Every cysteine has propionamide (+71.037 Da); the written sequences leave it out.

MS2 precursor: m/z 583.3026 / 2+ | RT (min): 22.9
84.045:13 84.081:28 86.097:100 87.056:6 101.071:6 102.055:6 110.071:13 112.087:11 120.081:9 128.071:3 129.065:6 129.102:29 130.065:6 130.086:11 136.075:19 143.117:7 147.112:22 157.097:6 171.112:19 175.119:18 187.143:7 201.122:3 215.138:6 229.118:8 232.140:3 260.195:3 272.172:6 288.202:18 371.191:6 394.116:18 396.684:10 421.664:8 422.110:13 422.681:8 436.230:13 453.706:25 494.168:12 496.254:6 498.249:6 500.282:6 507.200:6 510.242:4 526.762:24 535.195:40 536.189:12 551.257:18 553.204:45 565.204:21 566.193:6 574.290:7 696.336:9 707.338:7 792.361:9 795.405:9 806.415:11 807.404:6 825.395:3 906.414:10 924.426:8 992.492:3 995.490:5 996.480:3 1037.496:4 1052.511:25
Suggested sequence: no peptide assigned

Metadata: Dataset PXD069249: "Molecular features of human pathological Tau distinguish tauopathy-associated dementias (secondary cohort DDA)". Sample from Homo sapiens. Peptides were generated by digestion with trypsin. The measurements used Q Exactive HF as the mass spectrometer and HCD for fragmentation.